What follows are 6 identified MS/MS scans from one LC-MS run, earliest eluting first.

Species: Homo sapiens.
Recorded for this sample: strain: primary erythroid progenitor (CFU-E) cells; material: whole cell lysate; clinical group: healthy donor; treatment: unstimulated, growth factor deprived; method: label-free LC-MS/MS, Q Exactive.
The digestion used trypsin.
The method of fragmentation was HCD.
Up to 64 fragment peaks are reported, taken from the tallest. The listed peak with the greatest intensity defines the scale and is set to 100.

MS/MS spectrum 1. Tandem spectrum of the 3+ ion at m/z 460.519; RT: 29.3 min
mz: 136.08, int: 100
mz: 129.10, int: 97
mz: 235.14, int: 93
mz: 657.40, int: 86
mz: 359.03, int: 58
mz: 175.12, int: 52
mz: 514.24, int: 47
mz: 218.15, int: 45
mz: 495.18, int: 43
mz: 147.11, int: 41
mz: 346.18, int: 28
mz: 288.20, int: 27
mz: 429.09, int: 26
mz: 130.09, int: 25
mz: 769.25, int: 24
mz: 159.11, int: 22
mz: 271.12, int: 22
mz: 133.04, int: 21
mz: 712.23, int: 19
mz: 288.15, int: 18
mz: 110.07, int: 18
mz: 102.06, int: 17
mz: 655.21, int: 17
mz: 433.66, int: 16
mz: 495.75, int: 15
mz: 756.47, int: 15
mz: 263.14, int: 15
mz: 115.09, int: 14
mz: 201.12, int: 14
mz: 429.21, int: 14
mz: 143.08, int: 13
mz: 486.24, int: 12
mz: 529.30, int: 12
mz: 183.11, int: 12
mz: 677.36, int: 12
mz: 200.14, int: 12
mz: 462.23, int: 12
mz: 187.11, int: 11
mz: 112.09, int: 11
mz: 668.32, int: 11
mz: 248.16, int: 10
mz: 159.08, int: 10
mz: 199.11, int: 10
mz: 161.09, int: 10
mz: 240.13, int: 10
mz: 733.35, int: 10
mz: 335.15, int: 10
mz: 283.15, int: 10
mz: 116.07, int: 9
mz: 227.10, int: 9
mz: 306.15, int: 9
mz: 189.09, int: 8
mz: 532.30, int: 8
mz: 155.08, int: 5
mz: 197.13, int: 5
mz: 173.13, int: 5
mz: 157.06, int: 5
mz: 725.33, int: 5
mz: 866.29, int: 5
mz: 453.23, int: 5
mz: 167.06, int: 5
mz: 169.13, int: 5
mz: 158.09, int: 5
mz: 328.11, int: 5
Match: MRPEPGGC[Carbamidomethyl]C[Carbamidomethyl]C[Carbamidomethyl]R, probability 0.99
Molecular formula: C51H86N20O17S4
Protein match: Serine palmitoyltransferase 2 (SPTLC2, O15270)
Fragment matches: 102.06: imm. E | 112.09: imm. R-NH3 | 133.04: imm. C(cam) | 158.09: y1-NH3 | 175.12: y1 | 271.12: b2-NH3 | 288.15: b2 | 306.15: b5++ | 328.11: y4++ | 335.15: y2 | 433.66: y7++ | 486.24: a4 | 495.18: y3 | 514.24: b4 | 655.21: y4 | 668.32: b6 | 712.23: y5 | 725.33: b7 | 769.25: y6

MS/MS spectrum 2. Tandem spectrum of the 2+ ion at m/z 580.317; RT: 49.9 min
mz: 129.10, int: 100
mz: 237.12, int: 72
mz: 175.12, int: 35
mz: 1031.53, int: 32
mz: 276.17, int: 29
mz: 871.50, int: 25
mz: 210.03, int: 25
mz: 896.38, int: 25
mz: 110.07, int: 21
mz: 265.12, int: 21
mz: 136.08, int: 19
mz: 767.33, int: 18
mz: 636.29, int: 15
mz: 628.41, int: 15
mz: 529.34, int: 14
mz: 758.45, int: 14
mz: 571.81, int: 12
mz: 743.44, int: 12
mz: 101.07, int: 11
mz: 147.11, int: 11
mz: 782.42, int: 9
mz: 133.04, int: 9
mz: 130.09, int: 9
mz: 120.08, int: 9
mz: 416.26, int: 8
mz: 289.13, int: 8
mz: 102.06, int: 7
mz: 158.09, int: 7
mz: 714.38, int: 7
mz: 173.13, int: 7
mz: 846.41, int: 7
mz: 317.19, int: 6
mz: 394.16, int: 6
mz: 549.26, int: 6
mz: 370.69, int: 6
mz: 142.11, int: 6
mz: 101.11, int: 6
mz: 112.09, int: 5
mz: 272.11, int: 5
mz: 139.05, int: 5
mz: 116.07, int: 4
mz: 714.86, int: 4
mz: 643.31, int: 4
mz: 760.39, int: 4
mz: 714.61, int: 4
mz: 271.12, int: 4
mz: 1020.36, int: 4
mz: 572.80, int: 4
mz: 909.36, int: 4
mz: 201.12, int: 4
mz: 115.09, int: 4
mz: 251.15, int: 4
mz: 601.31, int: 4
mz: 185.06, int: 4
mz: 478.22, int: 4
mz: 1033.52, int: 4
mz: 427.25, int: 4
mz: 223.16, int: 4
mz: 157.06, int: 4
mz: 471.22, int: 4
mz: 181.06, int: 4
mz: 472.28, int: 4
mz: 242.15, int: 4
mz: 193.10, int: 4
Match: KC[Carbamidomethyl]QDVIVAAR, probability 0.99
Molecular formula: C48H86N16O15S
Protein match: Centromere/kinetochore protein zw10 homolog (ZW10, O43264)
Fragment matches: 101.07: imm. Q | 101.11: a1 | 112.09: imm. R-NH3 | 133.04: imm. C(cam) | 158.09: y1-NH3 | 175.12: y1 | 242.15: internal-VAA | 271.12: b2-H2O | 272.11: b2-NH3 | 289.13: b2 | 317.19: y3 | 416.26: y4 | 427.25: y8-H2O++ | 529.34: y5 | 571.81: precursor-NH3++ | 628.41: y6 | 743.44: y7 | 871.50: y8 | 1031.53: y9
Probable second peptide in the scan: TYEMSASDTR, 2+, precursor 580.75. Ions: 265.12: b2 | 276.17: y2 | 394.16: b3 | 478.22: y4 | 549.26: y5 | 636.29: y6 | 767.33: y7 | 896.38: y8

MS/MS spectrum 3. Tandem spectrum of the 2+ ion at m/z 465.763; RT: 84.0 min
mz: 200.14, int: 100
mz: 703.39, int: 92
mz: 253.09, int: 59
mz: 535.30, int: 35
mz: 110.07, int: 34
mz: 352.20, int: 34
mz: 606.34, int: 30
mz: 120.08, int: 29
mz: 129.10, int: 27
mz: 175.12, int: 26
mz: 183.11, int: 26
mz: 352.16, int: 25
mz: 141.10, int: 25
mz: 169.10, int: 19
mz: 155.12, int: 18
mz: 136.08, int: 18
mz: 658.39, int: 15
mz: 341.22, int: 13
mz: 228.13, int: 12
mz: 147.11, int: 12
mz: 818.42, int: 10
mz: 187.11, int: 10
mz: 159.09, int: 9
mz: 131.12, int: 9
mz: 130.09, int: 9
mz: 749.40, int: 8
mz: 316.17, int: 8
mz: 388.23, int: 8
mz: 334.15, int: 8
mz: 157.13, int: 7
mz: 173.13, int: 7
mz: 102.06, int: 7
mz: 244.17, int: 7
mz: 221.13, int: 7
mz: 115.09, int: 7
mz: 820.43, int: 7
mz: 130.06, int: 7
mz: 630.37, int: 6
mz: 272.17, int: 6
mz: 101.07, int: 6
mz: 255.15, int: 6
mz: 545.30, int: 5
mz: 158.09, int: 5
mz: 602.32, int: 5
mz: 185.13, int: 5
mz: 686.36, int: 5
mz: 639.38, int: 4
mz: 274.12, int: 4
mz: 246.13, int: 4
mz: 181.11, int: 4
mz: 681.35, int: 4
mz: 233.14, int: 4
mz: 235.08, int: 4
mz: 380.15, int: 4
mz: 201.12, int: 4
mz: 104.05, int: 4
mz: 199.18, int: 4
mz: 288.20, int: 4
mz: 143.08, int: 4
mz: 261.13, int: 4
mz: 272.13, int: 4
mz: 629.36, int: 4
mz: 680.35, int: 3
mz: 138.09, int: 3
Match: NLPAFVNR, probability 0.99
Molecular formula: C42H67N13O11
Protein match: TELO2-interacting protein 2 (TTI2, Q6NXR4)
Fragment matches: 120.08: imm. F | 141.10: internal-PA-CO | 158.09: y1-NH3 | 169.10: internal-PA | 175.12: y1 | 200.14: a2 | 228.13: b2 | 272.13: y2-NH3 | 316.17: internal-PAF | 352.20: y6++ | 388.23: y3 | 535.30: y4 | 606.34: y5 | 686.36: y6-NH3 | 703.39: y6

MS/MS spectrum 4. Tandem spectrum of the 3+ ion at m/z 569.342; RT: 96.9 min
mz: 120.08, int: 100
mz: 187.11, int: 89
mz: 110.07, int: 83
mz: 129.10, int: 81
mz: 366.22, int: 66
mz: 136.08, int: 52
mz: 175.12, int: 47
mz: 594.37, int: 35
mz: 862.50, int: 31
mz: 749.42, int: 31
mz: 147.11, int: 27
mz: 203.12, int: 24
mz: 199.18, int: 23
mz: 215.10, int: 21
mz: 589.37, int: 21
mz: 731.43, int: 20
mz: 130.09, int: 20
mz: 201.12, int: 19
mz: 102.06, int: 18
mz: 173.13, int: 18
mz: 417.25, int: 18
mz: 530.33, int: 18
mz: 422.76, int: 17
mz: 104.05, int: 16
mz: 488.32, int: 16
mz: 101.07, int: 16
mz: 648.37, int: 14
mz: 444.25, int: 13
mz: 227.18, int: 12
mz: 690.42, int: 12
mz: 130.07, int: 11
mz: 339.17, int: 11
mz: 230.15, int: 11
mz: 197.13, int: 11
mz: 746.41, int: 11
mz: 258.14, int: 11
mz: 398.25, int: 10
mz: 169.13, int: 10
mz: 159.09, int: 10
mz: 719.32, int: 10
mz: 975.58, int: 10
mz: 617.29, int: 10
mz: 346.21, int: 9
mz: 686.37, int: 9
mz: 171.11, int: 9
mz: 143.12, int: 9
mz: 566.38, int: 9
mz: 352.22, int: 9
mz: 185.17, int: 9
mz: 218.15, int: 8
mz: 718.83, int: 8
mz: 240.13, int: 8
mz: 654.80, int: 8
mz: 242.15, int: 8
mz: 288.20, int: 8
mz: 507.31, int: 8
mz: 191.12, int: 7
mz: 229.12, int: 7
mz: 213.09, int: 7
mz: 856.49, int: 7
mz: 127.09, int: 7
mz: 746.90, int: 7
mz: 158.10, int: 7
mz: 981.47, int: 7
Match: RIQPVHILTSVSSLR, probability 0.99
Molecular formula: C75H132N24O21
Protein match: Histone-lysine N-methyltransferase EZH2 (EZH2, Q15910)
Fragment matches: 101.07: imm. Q | 110.07: imm. H | 127.09: b2-NH3++ | 175.12: y1 | 191.12: b3-NH3++ | 288.20: y2 | 366.22: b6++ | 398.25: b3 | 422.76: b7++ | 566.38: a5 | 594.37: b5 | 648.37: y6 | 731.43: b6 | 749.42: y7 | 862.50: y8 | 975.58: y9

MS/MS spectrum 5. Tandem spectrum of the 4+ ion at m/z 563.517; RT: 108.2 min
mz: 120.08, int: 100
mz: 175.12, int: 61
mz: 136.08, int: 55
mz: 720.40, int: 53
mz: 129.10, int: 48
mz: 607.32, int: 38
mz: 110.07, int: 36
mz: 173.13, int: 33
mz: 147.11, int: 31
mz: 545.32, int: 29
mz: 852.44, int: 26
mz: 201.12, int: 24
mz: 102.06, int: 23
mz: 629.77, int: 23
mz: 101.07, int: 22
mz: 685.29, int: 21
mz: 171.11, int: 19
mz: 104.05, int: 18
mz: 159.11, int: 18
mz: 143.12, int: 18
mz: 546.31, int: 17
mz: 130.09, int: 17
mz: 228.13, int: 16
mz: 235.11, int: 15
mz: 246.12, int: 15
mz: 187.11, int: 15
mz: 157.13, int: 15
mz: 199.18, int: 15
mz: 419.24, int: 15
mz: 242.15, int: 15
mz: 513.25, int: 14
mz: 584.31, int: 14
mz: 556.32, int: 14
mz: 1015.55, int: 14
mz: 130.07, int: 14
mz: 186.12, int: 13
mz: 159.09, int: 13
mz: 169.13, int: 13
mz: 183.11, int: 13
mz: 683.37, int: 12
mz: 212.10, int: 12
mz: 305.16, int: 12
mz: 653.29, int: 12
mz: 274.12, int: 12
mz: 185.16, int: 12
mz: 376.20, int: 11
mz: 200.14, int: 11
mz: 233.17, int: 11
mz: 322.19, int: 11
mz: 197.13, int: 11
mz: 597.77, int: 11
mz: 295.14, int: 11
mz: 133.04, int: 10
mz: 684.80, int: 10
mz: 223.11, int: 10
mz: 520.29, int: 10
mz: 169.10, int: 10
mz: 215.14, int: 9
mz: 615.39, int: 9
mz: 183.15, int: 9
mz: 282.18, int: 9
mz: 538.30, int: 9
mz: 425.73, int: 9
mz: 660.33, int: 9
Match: VSIMSYALQAEM[Oxidation]NHFHSNR, probability 0.90
Molecular formula: C96H147N29O30S2
Protein match: Sorting nexin-9 (SNX9, Q9Y5X1)
Fragment matches: 101.07: imm. Q | 102.06: imm. E | 104.05: imm. M | 110.07: imm. H | 120.08: imm. F | 136.08: imm. Y | 159.11: a2 | 169.10: b2-H2O | 175.12: y1 | 187.11: b2 | 282.18: b3-H2O | 376.20: y3 | 513.25: y4 | 597.77: y10-CH4SO++ | 629.77: y10++ | 660.33: y5 | 684.80: y11-H2O++ | 685.29: y11-NH3++
Probable second peptide in the scan: QVVQTPNTVLSTPFR, 3+, precursor 562.98. Ions: 228.13: b2 | 322.19: y2 | 419.24: y3 | 520.29: y4 | 607.32: y5 | 720.40: y6

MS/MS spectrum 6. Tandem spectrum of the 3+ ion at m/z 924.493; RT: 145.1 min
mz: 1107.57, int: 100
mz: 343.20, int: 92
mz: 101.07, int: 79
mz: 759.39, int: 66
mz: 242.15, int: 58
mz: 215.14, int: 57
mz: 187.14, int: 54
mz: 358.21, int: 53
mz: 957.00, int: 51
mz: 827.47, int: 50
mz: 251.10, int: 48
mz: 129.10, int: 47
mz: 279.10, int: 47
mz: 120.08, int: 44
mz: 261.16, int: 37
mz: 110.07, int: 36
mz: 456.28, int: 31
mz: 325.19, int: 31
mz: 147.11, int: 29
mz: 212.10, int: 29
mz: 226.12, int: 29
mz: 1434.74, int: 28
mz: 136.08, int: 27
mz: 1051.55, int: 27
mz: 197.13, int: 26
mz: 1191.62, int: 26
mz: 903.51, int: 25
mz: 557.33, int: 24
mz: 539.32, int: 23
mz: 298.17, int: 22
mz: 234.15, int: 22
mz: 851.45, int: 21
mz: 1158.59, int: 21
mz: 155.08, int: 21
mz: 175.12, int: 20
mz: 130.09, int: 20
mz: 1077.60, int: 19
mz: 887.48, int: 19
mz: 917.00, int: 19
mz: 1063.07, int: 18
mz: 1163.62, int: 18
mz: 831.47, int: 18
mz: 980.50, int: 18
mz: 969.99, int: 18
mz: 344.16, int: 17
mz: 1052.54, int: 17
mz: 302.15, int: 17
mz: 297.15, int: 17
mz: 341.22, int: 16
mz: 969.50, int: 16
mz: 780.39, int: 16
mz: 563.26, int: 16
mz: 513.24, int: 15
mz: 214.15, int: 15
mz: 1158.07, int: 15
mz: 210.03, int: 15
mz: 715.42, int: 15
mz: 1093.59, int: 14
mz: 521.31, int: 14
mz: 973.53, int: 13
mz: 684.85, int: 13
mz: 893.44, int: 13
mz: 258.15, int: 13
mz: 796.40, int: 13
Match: TLQLTPGFPNPAVAEAYLKPVVDDSK isolated at M+1, probability 0.90
Molecular formula: C127H200N30O39
Protein match: DNA excision repair protein ERCC-5 (ERCC5, P28715)
Fragment matches: 101.07: imm. Q | 120.08: imm. F | 129.10: y1-H2O | 130.09: y1-NH3 | 136.08: imm. Y | 147.11: y1 | 155.08: internal-PG | 187.14: a2 | 197.13: b2-H2O | 212.10: internal-PN | 214.15: internal-LQ-CO | 215.14: b2 | 234.15: y2 | 242.15: internal-LQ | 302.15: internal-PGF | 325.19: b3-H2O | 343.20: b3 | 456.28: b4 | 513.24: internal-PGFPN | 539.32: b5-H2O | 557.33: b5 | 563.26: y5 | 759.39: y7 | 851.45: y16++ | 887.48: y8 | 957.00: y18++ | 1051.55: b10-H2O | 1052.54: b10-NH3 | 1107.57: y21++ | 1163.62: y10 | 1434.74: y13